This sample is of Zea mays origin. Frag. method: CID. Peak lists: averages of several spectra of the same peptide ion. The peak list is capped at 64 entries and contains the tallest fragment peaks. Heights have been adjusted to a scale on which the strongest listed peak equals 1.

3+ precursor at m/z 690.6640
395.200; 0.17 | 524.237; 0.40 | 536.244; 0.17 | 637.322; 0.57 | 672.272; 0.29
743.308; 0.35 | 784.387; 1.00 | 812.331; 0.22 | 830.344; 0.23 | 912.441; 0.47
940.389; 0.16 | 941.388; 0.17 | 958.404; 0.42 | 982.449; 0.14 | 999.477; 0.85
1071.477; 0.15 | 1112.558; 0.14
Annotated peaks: 784.387: y6, 999.477: y8, 637.322: y5, 912.441: y7, 958.404: b9, 524.237: y4, 743.308: b7, 672.272: b6, 830.344: b8, 812.331: b8-H2O, 941.388: b9-NH3, 395.200: y3, 940.389: b9-H2O, 1071.477: b10, 1112.558: y9, 982.449: y8-NH3
Plausible peptides:
1) LEEGDQASQISQFLEGYR | confident, 99%
PTMs: none; Bond coverage: 10 of 17; Stretches of unproven order: L1-Q6, G16-R18